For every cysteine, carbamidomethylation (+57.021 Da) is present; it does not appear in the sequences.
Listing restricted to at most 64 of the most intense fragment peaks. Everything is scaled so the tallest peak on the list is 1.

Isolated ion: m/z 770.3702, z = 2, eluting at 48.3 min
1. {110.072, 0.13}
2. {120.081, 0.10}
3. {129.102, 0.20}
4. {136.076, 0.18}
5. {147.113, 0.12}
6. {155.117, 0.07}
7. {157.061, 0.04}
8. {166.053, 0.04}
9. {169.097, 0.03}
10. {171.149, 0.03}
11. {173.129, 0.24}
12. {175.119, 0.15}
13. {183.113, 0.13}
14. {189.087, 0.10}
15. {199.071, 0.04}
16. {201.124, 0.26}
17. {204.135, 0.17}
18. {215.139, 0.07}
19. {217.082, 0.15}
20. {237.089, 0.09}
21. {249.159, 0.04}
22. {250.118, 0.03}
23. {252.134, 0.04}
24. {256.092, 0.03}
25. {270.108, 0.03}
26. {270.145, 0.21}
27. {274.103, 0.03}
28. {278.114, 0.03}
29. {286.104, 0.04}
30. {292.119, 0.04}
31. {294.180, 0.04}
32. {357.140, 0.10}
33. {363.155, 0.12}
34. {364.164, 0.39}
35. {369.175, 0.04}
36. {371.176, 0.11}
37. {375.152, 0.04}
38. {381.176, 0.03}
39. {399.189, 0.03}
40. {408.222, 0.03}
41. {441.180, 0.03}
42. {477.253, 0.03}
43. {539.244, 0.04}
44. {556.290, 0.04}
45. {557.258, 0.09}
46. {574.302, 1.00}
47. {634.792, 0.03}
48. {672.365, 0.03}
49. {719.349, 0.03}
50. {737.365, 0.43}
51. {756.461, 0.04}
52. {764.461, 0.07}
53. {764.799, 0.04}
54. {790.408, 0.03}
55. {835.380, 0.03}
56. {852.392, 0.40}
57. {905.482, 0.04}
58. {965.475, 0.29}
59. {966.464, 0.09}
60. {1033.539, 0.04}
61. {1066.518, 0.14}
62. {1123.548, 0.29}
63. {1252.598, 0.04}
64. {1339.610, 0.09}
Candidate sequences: {"LSSEGTIDYPLCGK": "99%"}
Modified residues: only the fixed ones
Elemental formula: C66H106N16O24S
Theoretical neutral mass: 1538.7287 Da
Explained intensity: 74%
Bond coverage: 12 of 13
Protein match: Polysaccharide biosynthesis/export protein (MXAN_1915, Q1DB14)
Protein positions: 69-82
Measured neutral mass: 1538.726 Da
Identified fragments: 574.302 [y5]; 737.365 [y6]; 852.392 [y7]; 364.164 [y3]; 965.475 [y8]; 1123.548 [y10]; 201.124 [b2]; 173.129 [a2]; 270.145 [b3-H2O]; 129.102 [y1-H2O]; 136.076 [imm. Y]; 204.135 [y2]; 217.082 [internal SE]; 1066.518 [y9]; 183.113 [b2-H2O]; 147.113 [y1]; 371.176 [internal PLC]; 189.087 [internal SE-CO]; 1339.610 [y12]; 557.258 [b6-H2O]; 215.139 [internal TI]; 199.071 [internal SE-H2O]; 1252.598 [y11]; 375.152 [internal SEGT]; 274.103 [internal SEG]; 256.092 [internal SEG-H2O]; 399.189 [b4-H2O]; 477.253 [y4]

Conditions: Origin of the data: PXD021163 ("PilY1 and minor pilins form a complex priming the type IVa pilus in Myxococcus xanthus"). The sample originates from Myxococcus xanthus DK 1622. Sample details: strain: DK1622 derivative. The enzyme used for digestion was trypsin. Note that the instrument was Q Exactive.